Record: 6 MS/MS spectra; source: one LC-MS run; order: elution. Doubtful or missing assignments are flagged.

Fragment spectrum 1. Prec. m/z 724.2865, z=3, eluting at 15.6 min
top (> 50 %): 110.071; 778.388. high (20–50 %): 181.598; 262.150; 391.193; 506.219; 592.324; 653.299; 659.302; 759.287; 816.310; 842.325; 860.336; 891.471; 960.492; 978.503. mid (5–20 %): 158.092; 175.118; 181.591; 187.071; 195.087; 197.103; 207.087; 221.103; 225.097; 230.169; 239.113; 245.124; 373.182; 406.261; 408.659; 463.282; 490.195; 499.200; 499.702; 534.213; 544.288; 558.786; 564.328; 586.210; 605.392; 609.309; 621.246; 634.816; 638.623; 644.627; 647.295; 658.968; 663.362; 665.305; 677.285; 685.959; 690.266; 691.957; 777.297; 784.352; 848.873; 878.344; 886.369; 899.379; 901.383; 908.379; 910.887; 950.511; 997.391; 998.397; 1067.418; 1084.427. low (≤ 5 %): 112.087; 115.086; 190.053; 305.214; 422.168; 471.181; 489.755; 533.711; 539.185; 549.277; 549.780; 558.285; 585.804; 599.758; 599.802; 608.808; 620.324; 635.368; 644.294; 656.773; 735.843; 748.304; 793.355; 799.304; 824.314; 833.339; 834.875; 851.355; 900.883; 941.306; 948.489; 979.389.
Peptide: (+304.21)-TGEADLSHT(+79.97)SS(+79.97)DDESR, uncertain, 50%; or (+304.21)-TGEADLS(+79.97)HTSS(+79.97)DDESR, outside chance, 30%; or (+304.21)-TGEADLSHTS(+79.97)S(+79.97)DDESR, outside chance, 5%; or (+304.21)-TGEADLSHT(+79.97)S(+79.97)SDDESR, outside chance, 5%
Annotation (first sequence): 110.071 Imm-H, 112.087 Imm-R-NH3, 158.092 y1-NH3, 175.118 y1, 187.071 GE internal, 197.103 SH-CO internal, 207.087 SH-H2O internal, 225.097 SH internal, 245.124 y2-NH3, 262.150 y2, 305.214 cleaved tag, 373.182 y3-H2O, 391.193 y3, 406.261 b1, 463.282 b2, 506.219 y4, 549.277 b8-H2O++, 549.780 b8-H2O++ isotope, 558.285 b8++, 564.328 a3, 592.324 b3, 599.802 b9-H3PO4++, 621.246 y5, 635.368 a4, 663.362 b4, 690.266 y6-H3PO4, 777.297 y7-H3PO4, 778.388 b5, 824.314 b12-H2O++, 891.471 b6, 950.511 a7, 960.492 b7-H2O, 978.503 b7

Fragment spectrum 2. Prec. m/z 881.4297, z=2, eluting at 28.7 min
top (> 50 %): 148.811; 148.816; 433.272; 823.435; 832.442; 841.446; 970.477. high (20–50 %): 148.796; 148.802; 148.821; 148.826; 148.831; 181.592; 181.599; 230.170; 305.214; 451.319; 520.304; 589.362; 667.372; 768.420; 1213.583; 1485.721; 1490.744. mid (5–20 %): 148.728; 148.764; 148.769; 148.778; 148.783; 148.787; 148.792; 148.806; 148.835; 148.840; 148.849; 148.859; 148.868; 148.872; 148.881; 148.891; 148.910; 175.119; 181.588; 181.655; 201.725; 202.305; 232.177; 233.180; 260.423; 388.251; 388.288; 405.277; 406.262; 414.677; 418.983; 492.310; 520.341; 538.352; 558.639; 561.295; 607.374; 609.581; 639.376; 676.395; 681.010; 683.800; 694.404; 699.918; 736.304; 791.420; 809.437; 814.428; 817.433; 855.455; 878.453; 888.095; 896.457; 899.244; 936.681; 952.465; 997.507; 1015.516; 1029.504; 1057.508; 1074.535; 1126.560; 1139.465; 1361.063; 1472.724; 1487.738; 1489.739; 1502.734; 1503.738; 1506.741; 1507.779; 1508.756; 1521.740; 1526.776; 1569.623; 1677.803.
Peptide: (+304.21)-QSFTSDSS(+79.97)SK(+304.21), uncertain, 55%; or (+304.21)-QSFTSDSSS(+79.97)K(+304.21), uncertain, 45%
Annotation (first sequence): 305.214 cleaved tag, 405.277 a1, 433.272 b1, 451.319 y1, 492.310 a2, 520.304 b2, 520.341 y2-H2O, 538.352 y2, 607.374 y3-H3PO4, 639.376 a3, 667.372 b3, 694.404 y4-H3PO4, 768.420 b4, 809.437 y5-H3PO4, 832.442 prec-H3PO4++, 855.455 b5, 896.457 y6-H3PO4, 952.465 b6-H2O, 970.477 b6, 997.507 y7-H3PO4, 1057.508 b7

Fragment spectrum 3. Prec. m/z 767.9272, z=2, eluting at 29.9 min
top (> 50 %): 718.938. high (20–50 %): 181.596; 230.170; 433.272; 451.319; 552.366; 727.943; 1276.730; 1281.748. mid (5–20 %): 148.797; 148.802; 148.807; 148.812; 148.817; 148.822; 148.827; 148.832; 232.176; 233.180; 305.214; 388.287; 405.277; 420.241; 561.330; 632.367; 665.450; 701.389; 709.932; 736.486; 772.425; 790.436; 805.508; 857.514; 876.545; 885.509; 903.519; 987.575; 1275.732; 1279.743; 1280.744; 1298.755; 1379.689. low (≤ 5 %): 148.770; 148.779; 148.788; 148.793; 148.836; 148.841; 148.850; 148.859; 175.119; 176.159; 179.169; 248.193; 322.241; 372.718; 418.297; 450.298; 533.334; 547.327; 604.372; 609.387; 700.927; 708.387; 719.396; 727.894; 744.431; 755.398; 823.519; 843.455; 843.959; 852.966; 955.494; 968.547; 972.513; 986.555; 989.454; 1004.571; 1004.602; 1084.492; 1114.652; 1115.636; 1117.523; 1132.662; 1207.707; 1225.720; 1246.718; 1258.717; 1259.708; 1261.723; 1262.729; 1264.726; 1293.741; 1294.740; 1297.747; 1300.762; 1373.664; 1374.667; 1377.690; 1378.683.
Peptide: (+304.21)-QQAS(+79.97)AITK(+304.21), secure, 99%
Annotation: 305.214 cleaved tag, 405.277 a1, 433.272 b1, 451.319 y1, 533.334 a2, 552.366 y2, 561.330 b2, 604.372 a3, 632.367 b3, 665.450 y3, 701.389 b4-H3PO4, 718.938 prec-H3PO4++, 736.486 y4, 772.425 b5-H3PO4, 805.508 y5-H3PO4, 876.545 y6-H3PO4, 885.509 b6-H3PO4, 986.555 b7-H3PO4, 1004.602 y7-H3PO4

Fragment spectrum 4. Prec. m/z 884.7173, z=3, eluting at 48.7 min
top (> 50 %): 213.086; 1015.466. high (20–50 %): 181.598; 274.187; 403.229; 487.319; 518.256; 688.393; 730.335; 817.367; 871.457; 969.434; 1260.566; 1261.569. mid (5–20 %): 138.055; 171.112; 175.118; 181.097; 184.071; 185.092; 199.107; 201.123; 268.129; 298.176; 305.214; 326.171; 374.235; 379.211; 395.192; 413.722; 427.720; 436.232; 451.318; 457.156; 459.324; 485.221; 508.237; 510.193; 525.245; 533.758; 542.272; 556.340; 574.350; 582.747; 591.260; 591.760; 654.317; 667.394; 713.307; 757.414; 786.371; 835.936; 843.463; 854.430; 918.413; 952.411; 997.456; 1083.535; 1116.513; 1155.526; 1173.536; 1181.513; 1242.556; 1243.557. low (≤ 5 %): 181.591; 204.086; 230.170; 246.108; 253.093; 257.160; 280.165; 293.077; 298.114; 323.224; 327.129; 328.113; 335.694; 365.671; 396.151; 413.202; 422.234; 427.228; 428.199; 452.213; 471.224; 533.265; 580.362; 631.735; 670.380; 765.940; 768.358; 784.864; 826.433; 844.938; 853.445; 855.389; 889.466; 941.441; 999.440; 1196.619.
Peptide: (+304.21)-S(+79.97)LSNS(+79.97)NPDISGTPTSPDDEVR, secure, 98%
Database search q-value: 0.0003
Annotation: 171.112 TP-CO internal, 175.118 y1, 181.097 TP-H2O internal, 185.092 SP internal, 199.107 TP internal, 201.123 LS internal, 213.086 PD internal, 246.108 SGT internal, 257.160 y2-NH3, 274.187 y2, 305.214 cleaved tag, 326.171 PDI internal, 327.129 NPD internal, 328.113 PDD internal, 365.671 y6++, 403.229 y3, 413.202 PDIS internal, 457.156 PDDE internal, 487.319 b2-H3PO4, 508.237 y9++, 518.256 y4, 574.350 b3-H3PO4, 654.317 b3-H2O, 688.393 b4-H3PO4, 713.307 y6-NH3, 730.335 y6, 768.358 b4-H2O, 786.371 b4, 817.367 y7, 855.389 b5-H3PO4, 918.413 y8, 969.434 b6-H3PO4, 997.456 y9-H2O, 1015.466 y9, 1116.513 y10, 1155.526 y11-H2O, 1173.536 y11, 1181.513 b8-H3PO4, 1242.556 y12-H2O, 1243.557 y12-H2O isotope, 1260.566 y12, 1261.569 y12 isotope

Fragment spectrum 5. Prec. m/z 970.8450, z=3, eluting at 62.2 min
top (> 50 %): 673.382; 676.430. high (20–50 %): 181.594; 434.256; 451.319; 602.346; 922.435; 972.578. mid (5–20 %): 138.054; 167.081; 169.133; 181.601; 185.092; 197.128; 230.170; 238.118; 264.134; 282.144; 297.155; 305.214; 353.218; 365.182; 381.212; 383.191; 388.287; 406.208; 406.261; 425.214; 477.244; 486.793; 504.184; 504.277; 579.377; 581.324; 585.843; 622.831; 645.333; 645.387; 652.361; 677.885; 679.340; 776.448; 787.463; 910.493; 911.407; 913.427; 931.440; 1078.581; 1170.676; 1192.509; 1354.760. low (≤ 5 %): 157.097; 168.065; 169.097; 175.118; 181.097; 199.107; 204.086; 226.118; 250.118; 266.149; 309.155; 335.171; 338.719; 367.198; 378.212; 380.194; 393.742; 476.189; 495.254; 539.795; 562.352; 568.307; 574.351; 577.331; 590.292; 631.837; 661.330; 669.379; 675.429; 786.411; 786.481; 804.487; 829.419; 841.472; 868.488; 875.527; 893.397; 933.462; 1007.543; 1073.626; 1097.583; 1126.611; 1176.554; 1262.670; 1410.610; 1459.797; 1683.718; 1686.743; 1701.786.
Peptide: (+304.21)-EPAAPAS(+79.97)PAPSPVPSPTPAQPQK(+304.21), secure, 99%
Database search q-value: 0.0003
Annotation: 157.097 PS-CO internal, 167.081 PS-H2O internal, 169.097 PA internal, 169.133 PV-CO internal, 181.097 PT-H2O internal, 185.092 PS internal, 197.128 PV internal, 199.107 PT internal, 226.118 QP internal, 264.134 PSP-H2O internal, 266.149 PAP internal, 282.144 PSP internal, 297.155 PAQ internal, 305.214 cleaved tag, 338.719 y3++, 367.198 PTPA internal, 381.212 PSPV internal, 383.191 PSPT internal, 406.261 a1, 425.214 AQPQ internal, 434.256 b1, 451.319 y1, 486.793 y6++, 495.254 PTPAQ internal, 504.184 PAS(+79.97)PA internal, 562.352 y2-NH3, 574.351 a3, 577.331 y8-NH3++, 579.377 y2, 585.843 y8++, 602.346 b3, 645.387 a4, 673.382 b4, 676.430 y3, 677.885 y10++, 786.481 y4-H2O, 787.463 y4-NH3, 804.487 y4, 841.472 b6, 875.527 y5, 910.493 b7-H3PO4, 972.578 y6, 1007.543 b8-H3PO4, 1073.626 y7, 1078.581 b9-H3PO4, 1170.676 y8, 1176.554 b9, 1262.670 b11-H3PO4, 1354.760 y10

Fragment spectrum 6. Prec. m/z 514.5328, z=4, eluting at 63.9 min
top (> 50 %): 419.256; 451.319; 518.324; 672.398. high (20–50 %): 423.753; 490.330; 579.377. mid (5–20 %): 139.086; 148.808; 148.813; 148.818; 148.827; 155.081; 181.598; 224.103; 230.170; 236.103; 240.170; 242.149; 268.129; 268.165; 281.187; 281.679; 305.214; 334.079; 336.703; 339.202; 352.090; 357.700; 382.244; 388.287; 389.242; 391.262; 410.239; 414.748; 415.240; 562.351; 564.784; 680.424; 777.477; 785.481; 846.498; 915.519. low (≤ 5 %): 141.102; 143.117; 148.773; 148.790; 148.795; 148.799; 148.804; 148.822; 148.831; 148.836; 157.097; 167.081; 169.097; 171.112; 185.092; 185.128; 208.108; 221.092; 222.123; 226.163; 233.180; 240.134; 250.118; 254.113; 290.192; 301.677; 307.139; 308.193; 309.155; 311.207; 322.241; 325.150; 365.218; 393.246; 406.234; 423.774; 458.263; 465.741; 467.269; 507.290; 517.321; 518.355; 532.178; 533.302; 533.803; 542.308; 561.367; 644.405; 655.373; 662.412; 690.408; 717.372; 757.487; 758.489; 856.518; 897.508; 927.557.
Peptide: (+304.21)-NVPGLAAPSS(+79.97)PTQK(+304.21), probable, 95%
Annotation: 141.102 AP-CO internal, 143.117 GL-CO internal, 155.081 PG internal, 157.097 PS-CO internal, 167.081 PS-H2O internal, 169.097 AP internal, 171.112 GL internal, 185.092 PS internal, 185.128 LA internal, 226.163 y1++, 240.134 AAP internal, 242.149 GLA internal, 268.165 PGL internal, 281.679 y2-NH3++, 290.192 y2++, 305.214 cleaved tag, 334.079 PSS(+79.97)-H2O internal, 339.202 PGLA internal, 352.090 PSS(+79.97) internal, 389.242 y4++, 391.262 a1, 410.239 PGLAA internal, 419.256 b1, 423.753 y5-H3PO4++, 451.319 y1, 467.269 y6-H3PO4++, 490.330 a2, 507.290 PGLAAP internal, 518.324 b2, 561.367 y2-H2O, 562.351 y2-NH3, 564.784 y7++, 579.377 y2, 644.405 a4, 655.373 b4-NH3, 662.412 y3-H2O, 672.398 b4, 680.424 y3, 757.487 a5, 777.477 y4, 785.481 b5, 846.498 y5-H3PO4, 856.518 b6, 927.557 b7

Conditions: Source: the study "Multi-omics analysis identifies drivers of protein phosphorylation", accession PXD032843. Species of origin: Mus musculus. The sample: strain: Collaborative Cross strains (mixed in multiplex); material: heart; treatment: fasted 6 hours; extract: Fe-NTA phosphopeptide enrichment; multiplexed samples: male and female mice of 58 Collaborative Cross strains plus pooled reference. Enzyme: trypsin. Peptides were fragmented with HCD.